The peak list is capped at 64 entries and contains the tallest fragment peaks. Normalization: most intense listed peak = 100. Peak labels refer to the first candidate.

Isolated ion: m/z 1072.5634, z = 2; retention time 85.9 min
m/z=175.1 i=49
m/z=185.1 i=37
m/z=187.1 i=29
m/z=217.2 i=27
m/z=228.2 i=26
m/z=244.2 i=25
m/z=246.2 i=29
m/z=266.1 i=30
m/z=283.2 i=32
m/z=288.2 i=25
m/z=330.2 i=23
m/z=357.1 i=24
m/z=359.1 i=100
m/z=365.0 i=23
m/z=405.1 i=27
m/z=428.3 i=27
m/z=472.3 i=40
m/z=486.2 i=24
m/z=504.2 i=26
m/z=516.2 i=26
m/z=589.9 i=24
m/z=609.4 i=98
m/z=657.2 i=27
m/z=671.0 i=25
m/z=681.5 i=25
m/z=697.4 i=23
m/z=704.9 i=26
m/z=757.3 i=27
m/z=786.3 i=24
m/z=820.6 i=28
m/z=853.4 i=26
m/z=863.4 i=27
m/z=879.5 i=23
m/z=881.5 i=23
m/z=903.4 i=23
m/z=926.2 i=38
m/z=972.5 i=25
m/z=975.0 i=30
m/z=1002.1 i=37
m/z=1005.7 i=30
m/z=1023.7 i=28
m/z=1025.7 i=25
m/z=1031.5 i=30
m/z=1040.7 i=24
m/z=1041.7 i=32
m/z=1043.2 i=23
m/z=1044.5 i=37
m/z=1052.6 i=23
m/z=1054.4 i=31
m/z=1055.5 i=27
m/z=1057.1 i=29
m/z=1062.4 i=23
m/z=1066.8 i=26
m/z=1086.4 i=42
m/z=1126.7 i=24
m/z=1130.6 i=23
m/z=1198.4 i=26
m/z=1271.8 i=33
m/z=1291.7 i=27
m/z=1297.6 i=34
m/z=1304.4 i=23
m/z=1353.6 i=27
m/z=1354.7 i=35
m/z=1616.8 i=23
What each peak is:
175.1,y1
246.2,y2
359.1,y3
472.3,y4
609.4,y5
1086.4,y9
1353.6,y12
187.1,b2
504.2,b5
228.2,y2-H2O
486.2,b5-H2O
Best candidate: VSLFGTDAPAVVNC[Trioxidation]LHILAR
Confidence: 0.85
Modifications: trioxidation on C14; Share of listed intensity explained: 25%; Bond coverage: 9 of 19; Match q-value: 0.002

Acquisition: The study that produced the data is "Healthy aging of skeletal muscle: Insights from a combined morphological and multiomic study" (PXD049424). The biological material was derived from Homo sapiens. Sample conditions: material: skeletal muscle biopsy; clinical group: healthy (no neuromuscular disorder); extract: whole tissue protein lysate, tryptic digest. Digestion protease: trypsin. The peptide ions were fragmented by HCD; the mass spectrometer was Orbitrap Fusion Lumos. Fragment tolerance: 0.5 m/z.